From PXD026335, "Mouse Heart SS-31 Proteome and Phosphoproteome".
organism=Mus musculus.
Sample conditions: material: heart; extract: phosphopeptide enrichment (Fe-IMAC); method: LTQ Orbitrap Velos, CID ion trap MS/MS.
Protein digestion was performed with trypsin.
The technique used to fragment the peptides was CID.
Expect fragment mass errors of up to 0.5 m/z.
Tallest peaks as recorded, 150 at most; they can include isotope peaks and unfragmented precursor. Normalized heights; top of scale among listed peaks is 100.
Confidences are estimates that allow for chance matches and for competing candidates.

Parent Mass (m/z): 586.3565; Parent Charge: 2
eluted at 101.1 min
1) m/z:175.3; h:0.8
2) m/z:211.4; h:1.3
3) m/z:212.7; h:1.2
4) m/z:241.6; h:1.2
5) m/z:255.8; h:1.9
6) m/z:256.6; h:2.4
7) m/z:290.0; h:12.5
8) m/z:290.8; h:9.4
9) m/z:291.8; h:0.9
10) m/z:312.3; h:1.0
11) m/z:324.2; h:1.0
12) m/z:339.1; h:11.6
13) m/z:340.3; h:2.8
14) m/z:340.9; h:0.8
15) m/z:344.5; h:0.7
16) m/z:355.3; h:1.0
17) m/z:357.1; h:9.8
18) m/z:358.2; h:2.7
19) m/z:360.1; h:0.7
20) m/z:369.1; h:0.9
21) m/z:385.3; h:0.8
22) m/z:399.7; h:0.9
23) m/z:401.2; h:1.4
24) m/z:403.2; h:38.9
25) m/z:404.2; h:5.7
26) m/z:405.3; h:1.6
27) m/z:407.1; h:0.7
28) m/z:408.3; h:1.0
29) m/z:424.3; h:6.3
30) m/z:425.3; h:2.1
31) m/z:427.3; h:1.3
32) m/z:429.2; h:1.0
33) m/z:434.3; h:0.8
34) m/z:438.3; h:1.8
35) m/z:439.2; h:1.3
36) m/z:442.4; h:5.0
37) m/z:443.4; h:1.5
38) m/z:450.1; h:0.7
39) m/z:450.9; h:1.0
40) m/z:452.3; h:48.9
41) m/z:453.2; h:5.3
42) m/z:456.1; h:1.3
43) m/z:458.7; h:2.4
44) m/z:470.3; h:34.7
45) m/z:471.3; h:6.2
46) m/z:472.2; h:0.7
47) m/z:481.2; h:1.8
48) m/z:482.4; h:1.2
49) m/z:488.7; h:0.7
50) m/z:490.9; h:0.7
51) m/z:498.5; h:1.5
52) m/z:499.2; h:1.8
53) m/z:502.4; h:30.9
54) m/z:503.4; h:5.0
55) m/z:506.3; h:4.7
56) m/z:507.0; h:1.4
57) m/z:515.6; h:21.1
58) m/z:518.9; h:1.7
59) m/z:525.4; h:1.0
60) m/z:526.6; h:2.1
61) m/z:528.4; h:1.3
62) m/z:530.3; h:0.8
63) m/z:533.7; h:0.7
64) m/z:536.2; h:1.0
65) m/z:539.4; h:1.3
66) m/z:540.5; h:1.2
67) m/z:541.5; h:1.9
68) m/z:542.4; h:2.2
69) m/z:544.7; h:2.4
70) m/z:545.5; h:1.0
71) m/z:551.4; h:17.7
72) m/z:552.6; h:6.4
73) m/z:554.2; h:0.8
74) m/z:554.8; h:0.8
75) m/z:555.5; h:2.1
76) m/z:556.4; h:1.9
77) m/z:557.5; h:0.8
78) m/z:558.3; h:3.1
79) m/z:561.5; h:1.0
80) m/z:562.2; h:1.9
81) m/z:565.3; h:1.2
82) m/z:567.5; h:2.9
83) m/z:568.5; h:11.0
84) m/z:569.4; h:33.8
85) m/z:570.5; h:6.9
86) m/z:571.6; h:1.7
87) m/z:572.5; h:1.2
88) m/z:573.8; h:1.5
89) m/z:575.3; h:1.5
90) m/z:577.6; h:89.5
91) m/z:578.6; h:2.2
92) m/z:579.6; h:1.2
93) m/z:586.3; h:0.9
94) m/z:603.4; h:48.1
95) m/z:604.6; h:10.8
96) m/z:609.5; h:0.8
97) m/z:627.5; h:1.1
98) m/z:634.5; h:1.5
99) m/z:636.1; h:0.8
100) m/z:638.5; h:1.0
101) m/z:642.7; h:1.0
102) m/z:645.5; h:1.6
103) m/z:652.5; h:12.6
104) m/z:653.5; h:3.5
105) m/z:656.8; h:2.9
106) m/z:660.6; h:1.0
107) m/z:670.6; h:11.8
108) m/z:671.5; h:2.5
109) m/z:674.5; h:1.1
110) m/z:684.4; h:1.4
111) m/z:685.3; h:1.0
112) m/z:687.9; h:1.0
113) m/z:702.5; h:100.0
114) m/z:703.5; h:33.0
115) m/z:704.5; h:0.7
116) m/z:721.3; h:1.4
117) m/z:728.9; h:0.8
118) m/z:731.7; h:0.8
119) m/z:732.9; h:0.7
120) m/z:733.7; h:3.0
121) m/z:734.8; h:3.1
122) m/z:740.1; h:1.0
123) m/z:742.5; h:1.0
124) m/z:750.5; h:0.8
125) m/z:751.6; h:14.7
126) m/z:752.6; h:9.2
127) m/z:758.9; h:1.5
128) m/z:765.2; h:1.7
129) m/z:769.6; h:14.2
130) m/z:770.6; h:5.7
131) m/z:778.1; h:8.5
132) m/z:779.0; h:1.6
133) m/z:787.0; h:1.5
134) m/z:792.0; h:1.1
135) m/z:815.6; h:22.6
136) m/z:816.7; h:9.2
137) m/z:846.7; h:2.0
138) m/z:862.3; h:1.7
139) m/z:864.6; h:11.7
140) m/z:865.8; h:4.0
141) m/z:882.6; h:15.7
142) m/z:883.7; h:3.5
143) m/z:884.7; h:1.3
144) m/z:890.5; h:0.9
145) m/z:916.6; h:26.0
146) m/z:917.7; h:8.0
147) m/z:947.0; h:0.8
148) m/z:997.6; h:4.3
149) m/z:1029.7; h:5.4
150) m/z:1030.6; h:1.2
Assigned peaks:
403.2	y3
404.2	y3 M+1
442.4	a5
452.3	b5-H2O
453.2	b5-H2O M+1
470.3	b5
471.3	b5 M+1
502.4	y4
503.4	y4 M+1
515.6	y9^2+
551.4	b6-H2O
569.4	b6
570.5	b6 M+1
577.6	prec-H2O^2+
603.4	y5
604.6	y5 M+1
652.5	b7-H2O
653.5	b7-H2O M+1
670.6	b7
671.5	b7 M+1
702.5	y6
703.5	y6 M+1
751.6	b8-H2O
752.6	b8-H2O M+1
769.6	b8
770.6	b8 M+1
815.6	y7
816.7	y7 M+1
864.6	b9-H2O
882.6	b9
883.7	b9 M+1
916.6	y8
917.7	y8 M+1
997.6	b10
1029.7	y9
1030.6	y9 M+1
Possible peptides:
1. AALTIVTVLDR (confidence 99%)
Modified residues: none
Formula: C52H94N14O16
Precursor error: +1.0 ppm
Bonds covered: 9 of 10
Species: Mus musculus
Precursor neutral mass: 1170.698 Da
Termini: one end was not made by the enzyme